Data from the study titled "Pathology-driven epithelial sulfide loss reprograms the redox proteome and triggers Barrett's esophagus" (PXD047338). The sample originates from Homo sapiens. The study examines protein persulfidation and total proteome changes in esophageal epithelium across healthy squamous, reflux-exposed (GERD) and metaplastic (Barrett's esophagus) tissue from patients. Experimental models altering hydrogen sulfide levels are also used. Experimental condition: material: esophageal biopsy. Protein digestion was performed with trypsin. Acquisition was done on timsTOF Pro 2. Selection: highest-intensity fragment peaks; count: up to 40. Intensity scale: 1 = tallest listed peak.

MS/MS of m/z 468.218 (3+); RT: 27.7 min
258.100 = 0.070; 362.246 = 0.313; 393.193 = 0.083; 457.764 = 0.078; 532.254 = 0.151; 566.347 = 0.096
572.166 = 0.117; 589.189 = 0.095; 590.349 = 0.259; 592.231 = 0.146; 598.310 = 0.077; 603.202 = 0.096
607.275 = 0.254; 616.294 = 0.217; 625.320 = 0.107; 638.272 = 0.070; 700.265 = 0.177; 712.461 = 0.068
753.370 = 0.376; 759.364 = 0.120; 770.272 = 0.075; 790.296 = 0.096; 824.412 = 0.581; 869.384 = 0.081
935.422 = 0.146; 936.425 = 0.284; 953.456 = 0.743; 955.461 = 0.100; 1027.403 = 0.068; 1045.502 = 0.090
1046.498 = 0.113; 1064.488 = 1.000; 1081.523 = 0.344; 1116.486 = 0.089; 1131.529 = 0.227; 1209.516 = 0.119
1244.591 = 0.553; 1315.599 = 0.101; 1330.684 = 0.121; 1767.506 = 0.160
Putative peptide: SAYQEAM[Dioxidation]DISKK
Confidence: 0.90
Modified residues: dioxidation on M7
Share of listed intensity explained: 58%
Bond coverage: 8 of 11
Organism: Homo sapiens
Precursor neutral mass: 1401.632 Da
Residues the ladder does not order: D8-I9, S10-K12
Peaks accounted for:
- y3, 362.25
- y9-18^2, 532.25
- y5, 590.35
- y6, 753.37
- y7, 824.41
- y8-17, 936.43
- y8, 953.46
- y9-17, 1064.49
- y9, 1081.52
- y10, 1244.59
- y11, 1315.60